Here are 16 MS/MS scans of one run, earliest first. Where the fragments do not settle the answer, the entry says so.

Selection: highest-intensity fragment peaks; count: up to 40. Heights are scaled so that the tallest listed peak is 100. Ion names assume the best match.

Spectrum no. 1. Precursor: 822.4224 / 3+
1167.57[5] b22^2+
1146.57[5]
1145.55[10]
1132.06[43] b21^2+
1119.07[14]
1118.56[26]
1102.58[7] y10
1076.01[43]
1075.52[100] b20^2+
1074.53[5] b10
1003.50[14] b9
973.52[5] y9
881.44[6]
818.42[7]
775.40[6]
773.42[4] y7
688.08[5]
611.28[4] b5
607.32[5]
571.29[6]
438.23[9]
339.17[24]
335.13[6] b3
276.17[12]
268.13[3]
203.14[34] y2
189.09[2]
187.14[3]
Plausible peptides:
- NGYLYHGVVAAFAESLREN[+0.9840]GIAL 85%
Mods: deamidation on N19; Chemical formula: C112H169N29O34

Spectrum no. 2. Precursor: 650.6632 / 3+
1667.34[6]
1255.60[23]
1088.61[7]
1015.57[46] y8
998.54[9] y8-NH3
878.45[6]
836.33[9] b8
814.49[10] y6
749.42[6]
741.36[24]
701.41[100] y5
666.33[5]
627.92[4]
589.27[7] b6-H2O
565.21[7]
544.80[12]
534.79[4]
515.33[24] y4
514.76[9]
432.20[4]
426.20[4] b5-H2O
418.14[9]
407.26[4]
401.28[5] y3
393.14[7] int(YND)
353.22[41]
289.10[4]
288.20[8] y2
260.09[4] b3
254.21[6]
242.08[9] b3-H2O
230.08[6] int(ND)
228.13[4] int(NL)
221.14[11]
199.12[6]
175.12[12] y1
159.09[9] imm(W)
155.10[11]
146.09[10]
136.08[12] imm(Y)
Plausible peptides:
- N[+0.9840]GSIAYNDVSNLWNIIR 90%
Mods: deamidation on N1; Chemical formula: C86H132N24O28

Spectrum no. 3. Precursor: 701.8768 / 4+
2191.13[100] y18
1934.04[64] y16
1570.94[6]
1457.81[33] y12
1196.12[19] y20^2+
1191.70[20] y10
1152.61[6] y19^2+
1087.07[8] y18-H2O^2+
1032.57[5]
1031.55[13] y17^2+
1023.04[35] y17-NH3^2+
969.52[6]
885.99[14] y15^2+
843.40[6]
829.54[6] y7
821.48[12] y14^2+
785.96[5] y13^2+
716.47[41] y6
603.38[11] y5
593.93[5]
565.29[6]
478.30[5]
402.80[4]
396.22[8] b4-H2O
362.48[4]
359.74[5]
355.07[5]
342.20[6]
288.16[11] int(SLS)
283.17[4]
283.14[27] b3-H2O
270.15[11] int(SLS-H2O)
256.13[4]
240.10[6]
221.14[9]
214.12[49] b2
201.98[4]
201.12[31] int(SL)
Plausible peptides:
- NVSLSIEQYEAIHEAYQILSK[+57.0215]ALK 65%
- NVSLSIEQYEAIHEAYQILSKALK[+57.0215] 5%

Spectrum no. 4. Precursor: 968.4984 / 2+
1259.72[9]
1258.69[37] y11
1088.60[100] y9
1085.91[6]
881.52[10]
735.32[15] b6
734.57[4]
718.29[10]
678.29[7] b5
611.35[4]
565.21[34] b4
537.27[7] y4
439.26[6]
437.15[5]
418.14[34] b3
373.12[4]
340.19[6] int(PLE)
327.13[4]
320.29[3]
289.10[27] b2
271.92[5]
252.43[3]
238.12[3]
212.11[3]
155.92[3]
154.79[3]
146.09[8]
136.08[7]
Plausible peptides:
- [+57.0215]-AC[+57.0215]EFLGIPLEVLDFQK 40%

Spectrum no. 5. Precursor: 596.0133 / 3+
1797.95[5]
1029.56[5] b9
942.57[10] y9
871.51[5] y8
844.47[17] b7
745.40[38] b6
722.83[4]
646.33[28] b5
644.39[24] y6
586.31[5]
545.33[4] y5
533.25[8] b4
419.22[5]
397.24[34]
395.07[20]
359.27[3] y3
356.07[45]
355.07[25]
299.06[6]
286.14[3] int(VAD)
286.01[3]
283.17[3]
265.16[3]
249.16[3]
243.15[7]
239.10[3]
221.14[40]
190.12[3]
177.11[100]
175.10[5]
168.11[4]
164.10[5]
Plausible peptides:
- [+57.0215]-GRFDIVVANIVADVIK 60%
- GRFD[+57.0215]IVVANIVADVIK 10%

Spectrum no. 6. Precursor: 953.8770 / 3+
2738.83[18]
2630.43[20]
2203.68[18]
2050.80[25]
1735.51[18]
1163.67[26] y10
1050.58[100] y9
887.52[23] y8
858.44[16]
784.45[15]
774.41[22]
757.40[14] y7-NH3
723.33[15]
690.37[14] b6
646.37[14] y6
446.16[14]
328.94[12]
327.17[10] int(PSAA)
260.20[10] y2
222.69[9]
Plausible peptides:
- MAFNLIVKPLIEPSAAIYLQGLTDLK at M+1 60%

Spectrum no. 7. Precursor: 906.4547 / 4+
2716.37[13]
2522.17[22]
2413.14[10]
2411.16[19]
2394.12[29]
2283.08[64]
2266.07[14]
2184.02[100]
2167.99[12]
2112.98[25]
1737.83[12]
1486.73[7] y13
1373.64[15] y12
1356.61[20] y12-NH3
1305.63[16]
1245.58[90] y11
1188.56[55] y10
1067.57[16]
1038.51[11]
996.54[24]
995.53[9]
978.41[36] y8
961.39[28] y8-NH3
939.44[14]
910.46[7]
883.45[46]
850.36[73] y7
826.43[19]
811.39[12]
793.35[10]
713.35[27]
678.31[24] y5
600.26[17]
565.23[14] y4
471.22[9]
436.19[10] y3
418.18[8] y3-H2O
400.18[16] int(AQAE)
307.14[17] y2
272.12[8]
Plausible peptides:
- ANAQAEILNLAKQVADNFHSIQGPIQGDLEEC[+57.0215]K at M+1 40%
- AN[+0.9840]AQAEILNLAKQVADNFHSIQGPIQGDLEEC[+57.0215]K 20%
- ANAQAEILN[+0.9840]LAKQVADNFHSIQGPIQGDLEEC[+57.0215]K 15%
- ANAQAEILNLAKQVADN[+0.9840]FHSIQGPIQGDLEEC[+57.0215]K 5%

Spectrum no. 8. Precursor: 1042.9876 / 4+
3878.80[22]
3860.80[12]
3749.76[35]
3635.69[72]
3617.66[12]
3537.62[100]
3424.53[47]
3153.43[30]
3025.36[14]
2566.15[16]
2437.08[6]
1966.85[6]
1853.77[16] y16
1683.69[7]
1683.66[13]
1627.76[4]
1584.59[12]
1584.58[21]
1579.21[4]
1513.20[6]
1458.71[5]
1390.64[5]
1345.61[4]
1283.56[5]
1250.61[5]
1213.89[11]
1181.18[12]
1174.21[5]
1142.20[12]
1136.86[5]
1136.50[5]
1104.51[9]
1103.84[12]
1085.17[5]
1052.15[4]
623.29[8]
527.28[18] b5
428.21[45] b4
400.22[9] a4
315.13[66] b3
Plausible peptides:
- [+57.0215]-GAEIVLDGVEYMVLELEDILGIVSSGSC[+57.0215]C[+57.0215]HTDNHDHK 35%

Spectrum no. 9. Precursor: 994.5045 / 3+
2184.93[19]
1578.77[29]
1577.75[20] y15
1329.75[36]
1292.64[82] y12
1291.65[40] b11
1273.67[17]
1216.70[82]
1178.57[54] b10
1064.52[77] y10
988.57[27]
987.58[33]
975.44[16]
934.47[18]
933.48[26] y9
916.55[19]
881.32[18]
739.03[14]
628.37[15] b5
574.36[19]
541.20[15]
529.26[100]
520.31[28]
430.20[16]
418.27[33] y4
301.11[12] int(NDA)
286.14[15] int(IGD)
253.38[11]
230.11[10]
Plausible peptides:
- [+57.0215]-KLDTLSYNDALIGDIEVMDDTAISLAK 30%
- K[+57.0215]LDTLSYNDALIGDIEVMDDTAISLAK 5%

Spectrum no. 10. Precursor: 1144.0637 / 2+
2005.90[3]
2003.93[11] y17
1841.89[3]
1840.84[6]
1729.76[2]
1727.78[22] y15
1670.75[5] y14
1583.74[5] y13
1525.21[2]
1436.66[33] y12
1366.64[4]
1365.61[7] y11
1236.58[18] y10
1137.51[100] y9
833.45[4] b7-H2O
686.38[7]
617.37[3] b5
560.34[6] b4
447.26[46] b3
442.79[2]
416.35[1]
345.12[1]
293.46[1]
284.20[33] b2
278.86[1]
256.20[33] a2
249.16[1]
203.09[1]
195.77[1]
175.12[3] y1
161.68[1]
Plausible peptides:
- [+57.0215]-IIYLGSFAEVPAMFNTWDR 70%

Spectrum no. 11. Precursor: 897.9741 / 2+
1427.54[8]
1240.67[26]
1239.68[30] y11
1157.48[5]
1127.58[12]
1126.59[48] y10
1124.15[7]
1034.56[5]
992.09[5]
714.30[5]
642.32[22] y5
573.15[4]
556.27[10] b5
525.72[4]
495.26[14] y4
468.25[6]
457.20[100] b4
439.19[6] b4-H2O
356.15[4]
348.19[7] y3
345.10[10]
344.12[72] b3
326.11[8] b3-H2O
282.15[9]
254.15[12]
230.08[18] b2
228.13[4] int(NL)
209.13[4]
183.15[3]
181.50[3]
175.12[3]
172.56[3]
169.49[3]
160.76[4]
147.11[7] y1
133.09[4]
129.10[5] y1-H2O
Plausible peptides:
- [+57.0215]-DGNLVIGLSNIFFSNK 60%
- D[+57.0215]GNLVIGLSNIFFSNK 10%

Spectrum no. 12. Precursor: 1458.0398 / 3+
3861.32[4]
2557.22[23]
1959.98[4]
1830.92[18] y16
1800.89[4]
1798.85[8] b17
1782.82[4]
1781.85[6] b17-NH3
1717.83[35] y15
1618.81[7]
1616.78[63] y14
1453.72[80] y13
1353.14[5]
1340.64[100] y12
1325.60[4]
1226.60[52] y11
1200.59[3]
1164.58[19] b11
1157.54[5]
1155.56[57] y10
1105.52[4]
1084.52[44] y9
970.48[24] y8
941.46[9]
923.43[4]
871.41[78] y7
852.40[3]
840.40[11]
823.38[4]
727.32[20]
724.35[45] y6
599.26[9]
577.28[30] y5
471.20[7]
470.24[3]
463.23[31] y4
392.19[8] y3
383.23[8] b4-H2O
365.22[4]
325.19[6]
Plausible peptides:
- VLSTIGSQTNYGTNTNFPNM[+15.9949]QQQLTYLNAANVFFNAMNK at M+1 80%

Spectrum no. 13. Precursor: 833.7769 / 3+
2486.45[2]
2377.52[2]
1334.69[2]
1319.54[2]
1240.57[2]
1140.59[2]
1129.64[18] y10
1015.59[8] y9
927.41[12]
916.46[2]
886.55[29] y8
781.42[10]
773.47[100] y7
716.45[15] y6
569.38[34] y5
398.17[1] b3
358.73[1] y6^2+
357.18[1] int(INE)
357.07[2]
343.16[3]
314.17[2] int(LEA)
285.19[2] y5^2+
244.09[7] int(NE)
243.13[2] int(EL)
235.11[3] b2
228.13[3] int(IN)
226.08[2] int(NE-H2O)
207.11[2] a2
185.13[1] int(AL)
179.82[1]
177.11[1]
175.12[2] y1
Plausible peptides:
- YAYTELEALEAINEIGFPAIIR at M+3 90%
Mods: none; Chemical formula: C116H178N26O35

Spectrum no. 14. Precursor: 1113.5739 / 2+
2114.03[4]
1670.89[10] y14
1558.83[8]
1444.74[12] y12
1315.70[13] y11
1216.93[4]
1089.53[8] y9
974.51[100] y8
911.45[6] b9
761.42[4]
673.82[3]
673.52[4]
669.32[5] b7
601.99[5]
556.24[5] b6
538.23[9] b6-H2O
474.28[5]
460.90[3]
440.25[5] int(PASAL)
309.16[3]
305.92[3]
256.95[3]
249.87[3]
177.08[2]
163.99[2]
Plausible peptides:
- [+57.0215]-GDPASALLEILDPEQNIAFR 35%

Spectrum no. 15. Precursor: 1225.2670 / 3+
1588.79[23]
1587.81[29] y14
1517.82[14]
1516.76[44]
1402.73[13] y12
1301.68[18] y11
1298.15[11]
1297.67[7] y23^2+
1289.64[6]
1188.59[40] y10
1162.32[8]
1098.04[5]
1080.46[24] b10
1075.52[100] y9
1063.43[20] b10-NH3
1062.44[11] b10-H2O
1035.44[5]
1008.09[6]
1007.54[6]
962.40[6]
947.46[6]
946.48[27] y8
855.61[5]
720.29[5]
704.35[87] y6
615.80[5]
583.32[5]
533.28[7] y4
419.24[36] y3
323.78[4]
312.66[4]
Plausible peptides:
- TSTADFNNQTPQINQAQNLANTLIQ[+0.9840]ELGNNPFR 90%
Mods: deamidation on Q25; Chemical formula: C156H245N47O56

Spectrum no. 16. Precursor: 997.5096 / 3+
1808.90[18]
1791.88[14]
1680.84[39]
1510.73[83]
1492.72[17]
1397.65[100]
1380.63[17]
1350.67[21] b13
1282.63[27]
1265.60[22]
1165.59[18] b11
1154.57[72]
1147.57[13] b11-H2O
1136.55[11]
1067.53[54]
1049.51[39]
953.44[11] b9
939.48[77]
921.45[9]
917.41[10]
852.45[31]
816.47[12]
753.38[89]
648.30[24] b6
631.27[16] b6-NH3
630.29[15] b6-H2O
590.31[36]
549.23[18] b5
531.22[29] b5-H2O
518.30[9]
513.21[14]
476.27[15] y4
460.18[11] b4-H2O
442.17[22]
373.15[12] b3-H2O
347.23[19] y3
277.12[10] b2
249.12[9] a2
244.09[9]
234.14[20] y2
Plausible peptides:
- EFNSAVFTGLVQGIIDQSQ[+0.9840]SVYKELSK at M+2 35%
- EFNSAVFTGLVQGIIDQ[+0.9840]SQSVYKELSK at M+2 30%
- EFNSAVFTGLVQGIIDQSQSVYKELSK at M+3 15%
- EFNSAVFTGLVQ[+0.9840]GIIDQSQSVYKELSK at M+2 10%

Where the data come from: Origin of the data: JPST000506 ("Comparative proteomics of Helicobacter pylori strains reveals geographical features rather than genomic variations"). The sample: organism: Helicobacter pylori. Peptides were generated by digestion with trypsin.